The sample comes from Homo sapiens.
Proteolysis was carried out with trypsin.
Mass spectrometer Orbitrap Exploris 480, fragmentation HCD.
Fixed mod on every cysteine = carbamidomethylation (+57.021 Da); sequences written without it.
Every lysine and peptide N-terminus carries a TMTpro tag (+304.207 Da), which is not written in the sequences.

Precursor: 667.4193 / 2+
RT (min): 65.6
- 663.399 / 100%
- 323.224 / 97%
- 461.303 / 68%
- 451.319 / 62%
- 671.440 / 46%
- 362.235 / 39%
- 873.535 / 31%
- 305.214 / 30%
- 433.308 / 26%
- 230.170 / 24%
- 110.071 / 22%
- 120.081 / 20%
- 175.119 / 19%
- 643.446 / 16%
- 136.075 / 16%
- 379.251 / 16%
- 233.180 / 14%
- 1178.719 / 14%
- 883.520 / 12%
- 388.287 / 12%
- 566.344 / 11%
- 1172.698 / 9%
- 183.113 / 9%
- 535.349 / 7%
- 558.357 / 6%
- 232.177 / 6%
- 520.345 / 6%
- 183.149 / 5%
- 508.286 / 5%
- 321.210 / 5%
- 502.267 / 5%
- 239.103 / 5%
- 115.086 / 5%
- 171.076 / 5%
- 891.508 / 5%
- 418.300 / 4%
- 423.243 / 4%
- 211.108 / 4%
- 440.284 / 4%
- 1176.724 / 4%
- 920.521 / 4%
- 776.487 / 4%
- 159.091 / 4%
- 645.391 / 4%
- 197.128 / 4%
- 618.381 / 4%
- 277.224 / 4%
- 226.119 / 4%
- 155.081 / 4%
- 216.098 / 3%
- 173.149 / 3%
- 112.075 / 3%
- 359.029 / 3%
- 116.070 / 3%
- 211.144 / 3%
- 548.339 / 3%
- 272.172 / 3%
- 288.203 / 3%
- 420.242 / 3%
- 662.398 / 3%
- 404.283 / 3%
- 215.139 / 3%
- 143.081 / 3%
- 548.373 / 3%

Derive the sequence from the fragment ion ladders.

The neutral mass of the precursor (m/z 667.4193, 2+) is 1332.824 Da.

For the y series, read from the C-terminus and start from water plus a proton (19.018):
y1 451.319: +432.301 = K(+304.21)
y2 566.344: +115.025 = tentatively D
y3 663.399: +97.055 = P
y4 776.487: +113.088 = L/I
y5 873.535: +97.048 = P
Last y ion to whole peptide (MH+): 460.30 = a gap, perhaps R, or G + V, after taking off the terminal +304.21

In the b series, reading runs from the N-terminus and begins at a proton (1.007):
b1 362.235: +361.228 = G with the terminal +304.21
b2 461.303: +99.068 = V
b3 558.357: +97.054 = P
b4 671.440: +113.083 = L/I
b6 883.520: +212.080 = a gap, perhaps D + P
MH+ - H2O - last b ion: 432.30 = K(+304.21)

Together the steps give GVPLP{115.025}K, with each open stretch written as its mass. Each L may be isoleucine.

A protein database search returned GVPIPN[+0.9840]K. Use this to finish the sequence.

The gap of 115.025 is N[+0.9840], calculated 115.027.
The peptide's calculated mass is 1332.826 Da.

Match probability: 0.99
Peak assignments: 663.399 y3, 461.303 b2, 451.319 y1, 671.440 b4, 362.235 b1, 873.535 y5, 305.214 tag ion, 433.308 a2, 643.446 a4, 883.520 b6, 566.344 y2, 558.357 b3, 183.149 int. PI-CO, 776.487 y4, 645.391 y3-H2O, 197.128 int. VP, 211.144 int. PI, 548.339 y2-H2O